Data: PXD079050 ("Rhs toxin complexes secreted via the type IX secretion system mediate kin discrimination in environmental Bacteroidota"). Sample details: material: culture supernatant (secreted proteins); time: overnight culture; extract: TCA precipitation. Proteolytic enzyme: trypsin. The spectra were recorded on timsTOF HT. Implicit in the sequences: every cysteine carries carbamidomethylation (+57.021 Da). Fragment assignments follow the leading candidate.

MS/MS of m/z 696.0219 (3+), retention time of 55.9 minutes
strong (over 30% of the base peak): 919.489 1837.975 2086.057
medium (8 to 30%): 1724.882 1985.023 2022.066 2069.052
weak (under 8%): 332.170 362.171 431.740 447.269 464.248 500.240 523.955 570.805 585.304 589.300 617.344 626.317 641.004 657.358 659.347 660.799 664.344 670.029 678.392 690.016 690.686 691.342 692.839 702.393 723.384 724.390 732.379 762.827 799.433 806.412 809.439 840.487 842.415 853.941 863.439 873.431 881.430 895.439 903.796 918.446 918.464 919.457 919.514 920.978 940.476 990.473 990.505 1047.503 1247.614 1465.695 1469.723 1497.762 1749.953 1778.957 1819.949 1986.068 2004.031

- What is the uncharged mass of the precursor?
  2085.044 Da, from (m/z − 1.00728) × 3.

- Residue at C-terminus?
  The residue is lysine (K).

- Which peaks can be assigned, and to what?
  617.344 y5; 732.379 y6 +D; 918.464 y7 +W; 1047.503 y8 +E; 1247.614 y10 +SL; 692.839 y11^2 +H; 1497.762 y12 +I; 806.412 y13^2 +N; 1724.882 y14 +L; 1837.975 y15 +L; 919.489 y15^2; 1985.023 y16 +M[+15.9949]; 362.171 b3 +TM[+15.9949]L; 589.300 b5 +LN; 702.393 b6 +I; 1469.723 b12; 853.941 y14-H2O^2; 1819.949 y15-H2O; 690.016 precursor-H2O^3; 2086.057 precursor

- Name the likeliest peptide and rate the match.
  TM[+15.9949]LLNIHSLEWDEDLLK (secure)

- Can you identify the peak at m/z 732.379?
  The ion y6 gives the peak at m/z 732.379; it corresponds to the last 6 residues (DEDLLK), charge 1+.